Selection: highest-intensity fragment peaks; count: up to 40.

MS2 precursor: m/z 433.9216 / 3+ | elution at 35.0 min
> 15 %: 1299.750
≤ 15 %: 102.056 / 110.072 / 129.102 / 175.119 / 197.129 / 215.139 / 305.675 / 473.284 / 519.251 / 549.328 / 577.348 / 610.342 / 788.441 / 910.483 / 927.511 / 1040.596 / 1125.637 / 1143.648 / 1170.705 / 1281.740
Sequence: EILRLRQSER
Match confidence: fairly high, 90%
Other candidates: n/a
Chemical formula: C54H98N20O17; Calculated monoisotopic mass: 1298.7419 Da; Precursor mass error: +0.8 ppm; Share of listed intensity explained: 84%; Source protein: Engulfment and cell motility protein 2 (ELMO2, Q96JJ3); Species: Homo sapiens; Precursor neutral mass: 1298.743 Da; Residues the ladder does not order: I2-R4, L5-R6, Q7-E9
Interpreted peaks: 175.119: y1 | 519.251: y4 | 788.441: y6 | 1170.705: y9 | 1125.637: b9 | 927.511: y7-NH3 | 1040.596: y8-NH3 | 577.348: y9-NH3²⁺ | 102.056: a1 | 215.139: a2 | 1299.750: precursor

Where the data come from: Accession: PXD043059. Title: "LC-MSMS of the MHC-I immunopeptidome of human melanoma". The sample was obtained from Homo sapiens. The peptides were measured without protease digestion. For these measurements the instrument was orbitrap.